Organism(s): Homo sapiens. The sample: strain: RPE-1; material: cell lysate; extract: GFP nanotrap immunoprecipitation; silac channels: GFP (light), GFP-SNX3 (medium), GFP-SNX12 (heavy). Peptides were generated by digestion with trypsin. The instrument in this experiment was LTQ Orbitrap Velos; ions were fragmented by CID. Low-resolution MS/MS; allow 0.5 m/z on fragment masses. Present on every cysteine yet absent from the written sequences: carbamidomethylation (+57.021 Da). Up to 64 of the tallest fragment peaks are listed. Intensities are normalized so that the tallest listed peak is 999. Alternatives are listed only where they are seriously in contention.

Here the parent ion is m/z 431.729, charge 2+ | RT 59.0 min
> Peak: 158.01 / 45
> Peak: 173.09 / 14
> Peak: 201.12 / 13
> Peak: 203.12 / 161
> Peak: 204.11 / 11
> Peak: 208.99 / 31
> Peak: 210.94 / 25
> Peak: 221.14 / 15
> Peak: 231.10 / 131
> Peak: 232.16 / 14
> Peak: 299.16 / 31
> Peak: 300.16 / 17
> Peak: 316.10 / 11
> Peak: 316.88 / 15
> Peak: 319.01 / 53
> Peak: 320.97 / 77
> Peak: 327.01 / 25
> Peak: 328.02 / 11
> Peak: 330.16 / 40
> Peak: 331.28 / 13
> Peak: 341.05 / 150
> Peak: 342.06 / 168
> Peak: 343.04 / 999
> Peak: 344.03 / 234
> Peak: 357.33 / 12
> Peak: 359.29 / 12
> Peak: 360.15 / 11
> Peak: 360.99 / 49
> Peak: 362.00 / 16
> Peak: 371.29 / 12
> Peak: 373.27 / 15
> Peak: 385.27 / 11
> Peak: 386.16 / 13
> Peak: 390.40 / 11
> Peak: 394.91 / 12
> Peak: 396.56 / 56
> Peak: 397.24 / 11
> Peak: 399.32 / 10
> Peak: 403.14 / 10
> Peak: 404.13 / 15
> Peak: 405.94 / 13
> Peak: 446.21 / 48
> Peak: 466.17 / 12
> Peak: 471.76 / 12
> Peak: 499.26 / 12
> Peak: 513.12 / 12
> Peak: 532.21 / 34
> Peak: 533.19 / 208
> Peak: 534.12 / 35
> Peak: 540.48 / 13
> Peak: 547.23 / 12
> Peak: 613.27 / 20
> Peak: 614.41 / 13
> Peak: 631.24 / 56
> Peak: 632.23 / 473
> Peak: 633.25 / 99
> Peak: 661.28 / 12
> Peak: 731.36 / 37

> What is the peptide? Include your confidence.
MVVSFNR[Label:13C(6)15N(4)]
Certainty: very high, 99%
Also possible: none found

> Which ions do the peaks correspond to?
{"299.16": "y2", "446.21": "y3", "533.19": "y4", "632.23": "y5", "731.36": "y6", "231.10": "b2", "330.16": "b3", "203.12": "a2", "534.12": "y4 iso1", "633.25": "y5 iso1"}